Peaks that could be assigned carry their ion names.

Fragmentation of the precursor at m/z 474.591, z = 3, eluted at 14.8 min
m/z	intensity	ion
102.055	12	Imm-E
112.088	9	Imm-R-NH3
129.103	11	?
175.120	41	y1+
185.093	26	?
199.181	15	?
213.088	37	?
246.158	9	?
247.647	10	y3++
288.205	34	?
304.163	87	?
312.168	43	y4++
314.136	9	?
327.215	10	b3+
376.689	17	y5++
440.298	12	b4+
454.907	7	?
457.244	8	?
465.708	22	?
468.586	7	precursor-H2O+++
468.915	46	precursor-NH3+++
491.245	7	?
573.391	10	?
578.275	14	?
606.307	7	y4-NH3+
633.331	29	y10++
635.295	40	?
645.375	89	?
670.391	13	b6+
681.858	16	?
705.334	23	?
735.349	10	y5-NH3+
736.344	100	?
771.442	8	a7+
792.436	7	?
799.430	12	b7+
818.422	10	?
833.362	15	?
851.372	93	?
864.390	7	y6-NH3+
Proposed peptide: RGLITEEERYR
P(correct): 0.99
Share of listed intensity explained: 30% | Backbone bonds with an ion: 7 of 10 | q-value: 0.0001 | Neutral mass: 1420.751 Da

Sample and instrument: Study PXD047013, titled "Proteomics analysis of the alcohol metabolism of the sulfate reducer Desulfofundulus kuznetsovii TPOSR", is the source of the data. Taxonomy: Desulfofundulus sp. TPOSR. Recorded for this sample: strain: TPOSR (DSM 110707); genome: GCF_011393055.1; material: cells; treatment: lactate (20 mM) as electron donor; time: mid-exponential phase. Digestion enzyme: trypsin. The measurements used Orbitrap Exploris 480 as the mass spectrometer and HCD for fragmentation.